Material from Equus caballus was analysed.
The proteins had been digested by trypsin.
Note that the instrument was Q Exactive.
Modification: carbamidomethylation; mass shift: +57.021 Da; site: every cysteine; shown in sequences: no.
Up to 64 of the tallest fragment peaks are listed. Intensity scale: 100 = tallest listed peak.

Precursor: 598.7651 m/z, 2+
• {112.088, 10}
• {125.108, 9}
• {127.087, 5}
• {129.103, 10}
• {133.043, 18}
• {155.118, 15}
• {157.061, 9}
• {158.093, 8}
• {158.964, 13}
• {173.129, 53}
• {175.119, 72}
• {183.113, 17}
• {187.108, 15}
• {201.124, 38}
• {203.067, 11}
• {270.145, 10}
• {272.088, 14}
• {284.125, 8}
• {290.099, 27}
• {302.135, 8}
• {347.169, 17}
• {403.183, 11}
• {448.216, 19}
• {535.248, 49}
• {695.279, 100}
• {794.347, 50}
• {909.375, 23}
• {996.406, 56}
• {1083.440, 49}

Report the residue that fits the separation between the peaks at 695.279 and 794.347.
The gap is 99.068, which matches valine (V), residue mass 99.068.

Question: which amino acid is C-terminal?
Arginine (R)

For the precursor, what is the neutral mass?
1195.516 Da, calculated as (m/z − 1.00728) × 2.

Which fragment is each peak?
mz,ion
175.119,y1
347.169,y3
448.216,y4
535.248,y5
695.279,y6
794.347,y7
909.375,y8
996.406,y9
1083.440,y10
201.124,b2
403.183,b4
158.093,y1-17
183.113,b2-18
270.145,b3-18
173.129,a2
203.067,internal SD
272.088,internal SSD-18
284.125,internal SDV-18
290.099,internal SSD
302.135,internal SDV
112.088,imm. R-17
133.043,imm. C(cam)

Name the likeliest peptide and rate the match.
  LSSDVCSTGDR: confident, 99%

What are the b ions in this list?
b2 and b4.

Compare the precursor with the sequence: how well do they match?
The calculated m/z equals 598.7642; accordingly, the error equals +1.4 ppm.

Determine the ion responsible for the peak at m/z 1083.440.
mz=1083.440; ion=y10; description=the last 10 residues (SSDVCSTGDR), charge 1+